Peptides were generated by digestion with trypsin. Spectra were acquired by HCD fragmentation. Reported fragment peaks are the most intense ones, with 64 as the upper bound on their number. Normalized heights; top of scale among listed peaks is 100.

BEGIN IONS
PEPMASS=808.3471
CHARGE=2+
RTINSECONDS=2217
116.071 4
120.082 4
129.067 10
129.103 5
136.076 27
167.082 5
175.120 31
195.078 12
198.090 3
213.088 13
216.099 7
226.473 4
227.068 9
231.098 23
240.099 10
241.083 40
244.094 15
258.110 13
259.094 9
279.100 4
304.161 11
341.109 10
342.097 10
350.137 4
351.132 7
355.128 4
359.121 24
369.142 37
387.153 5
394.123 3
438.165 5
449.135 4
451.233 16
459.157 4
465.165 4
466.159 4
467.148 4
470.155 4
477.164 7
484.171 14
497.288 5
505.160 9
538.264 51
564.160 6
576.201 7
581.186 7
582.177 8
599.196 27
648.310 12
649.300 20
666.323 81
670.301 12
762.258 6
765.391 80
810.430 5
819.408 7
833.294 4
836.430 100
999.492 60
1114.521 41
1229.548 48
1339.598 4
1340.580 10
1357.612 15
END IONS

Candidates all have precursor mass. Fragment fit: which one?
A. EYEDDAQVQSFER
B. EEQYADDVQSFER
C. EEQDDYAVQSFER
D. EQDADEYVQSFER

C fits best. The matched b and y ions number 6 for A, 10 for B, 13 for C and 7 for D.

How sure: confident
Interpreted peaks: Imm-F = 120.082, Imm-Y = 136.076, y1 = 175.120, int QS-H2O = 198.090, int QS = 216.099, a2 = 231.098, int EQ-H2O = 240.099, b2-H2O = 241.083, int QD = 244.094, int EQ = 258.110, b2 = 259.094, int DY = 279.100, y2 = 304.161, int DYA = 350.137, int QDD = 359.121, b3-H2O = 369.142, b3 = 387.153, int DDY = 394.123, y3 = 451.233, int DDYA = 465.165, b4-H2O = 484.171, y4 = 538.264, b5-H2O = 599.196, y5-H2O = 648.310, y5-NH3 = 649.300, y5 = 666.323, y11-H2O^2+ = 670.301, b6-H2O = 762.258, y6 = 765.391, y7-NH3 = 819.408, b7-H2O = 833.294, y7 = 836.430, y8 = 999.492, y9 = 1114.521, y10 = 1229.548, y11-H2O = 1339.598, y11-NH3 = 1340.580, y11 = 1357.612